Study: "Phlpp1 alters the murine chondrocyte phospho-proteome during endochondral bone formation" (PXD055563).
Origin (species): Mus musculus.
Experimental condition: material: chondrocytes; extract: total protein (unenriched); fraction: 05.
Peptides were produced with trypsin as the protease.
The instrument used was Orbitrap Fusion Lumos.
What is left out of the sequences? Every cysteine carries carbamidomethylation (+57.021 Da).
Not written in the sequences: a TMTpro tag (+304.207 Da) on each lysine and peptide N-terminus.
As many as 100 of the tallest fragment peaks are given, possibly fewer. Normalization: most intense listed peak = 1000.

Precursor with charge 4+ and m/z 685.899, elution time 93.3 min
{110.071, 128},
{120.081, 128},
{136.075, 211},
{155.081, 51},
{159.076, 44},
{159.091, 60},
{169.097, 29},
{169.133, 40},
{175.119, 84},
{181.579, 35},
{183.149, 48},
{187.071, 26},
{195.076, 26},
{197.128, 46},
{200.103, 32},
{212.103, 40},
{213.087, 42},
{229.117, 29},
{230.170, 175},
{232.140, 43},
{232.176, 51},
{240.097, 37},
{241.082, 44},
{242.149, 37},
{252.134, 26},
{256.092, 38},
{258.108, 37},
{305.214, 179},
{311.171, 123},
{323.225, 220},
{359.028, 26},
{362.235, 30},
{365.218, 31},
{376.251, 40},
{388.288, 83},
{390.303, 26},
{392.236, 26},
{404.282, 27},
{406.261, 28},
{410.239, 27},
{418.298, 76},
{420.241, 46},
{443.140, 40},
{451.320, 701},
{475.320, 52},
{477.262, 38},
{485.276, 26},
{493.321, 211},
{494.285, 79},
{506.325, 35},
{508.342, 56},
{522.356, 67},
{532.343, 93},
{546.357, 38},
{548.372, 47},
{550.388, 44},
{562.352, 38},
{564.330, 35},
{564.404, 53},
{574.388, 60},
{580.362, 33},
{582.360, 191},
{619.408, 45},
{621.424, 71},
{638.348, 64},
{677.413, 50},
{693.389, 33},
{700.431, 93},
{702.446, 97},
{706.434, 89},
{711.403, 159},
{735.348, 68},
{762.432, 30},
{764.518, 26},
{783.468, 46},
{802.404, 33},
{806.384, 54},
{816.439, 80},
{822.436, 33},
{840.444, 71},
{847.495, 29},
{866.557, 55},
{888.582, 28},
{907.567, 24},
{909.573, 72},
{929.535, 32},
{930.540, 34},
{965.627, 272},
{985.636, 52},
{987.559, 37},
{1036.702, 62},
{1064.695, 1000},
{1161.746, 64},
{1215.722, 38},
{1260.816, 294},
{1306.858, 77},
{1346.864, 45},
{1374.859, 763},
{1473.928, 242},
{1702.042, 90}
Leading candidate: KEVVPVNVLDAQEEMK
Assignment confidence: 99%
Alternatives: -
Modified residues: only the fixed ones
Matched intensity: 53%
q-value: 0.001
Source protein: Bifunctional glutamate/proline--tRNA ligase (Eprs1, Q8CGC7)
Observed mass: 2739.567 Da
Annotation:
159.08 → int(DA-28)
169.13 → int(VP-28)
187.07 → int(DA)
197.13 → int(VP)
200.10 → int(AQ)
229.12 → int(EV)
240.10 → int(QE-18)
258.11 → int(QE)
305.21 → tag ion
311.17 → int(PVN)
410.24 → int(VPVN)
451.32 → y1
582.36 → y2
638.35 → int(PVNVLD)
693.39 → y3-18
711.40 → y3
822.44 → y4-18
840.44 → y4
866.56 → b2
965.63 → b3
1036.70 → a4
1064.70 → b4
1161.75 → b5
1260.82 → b6
1346.86 → a7
1374.86 → b7
1473.93 → b8
1702.04 → b10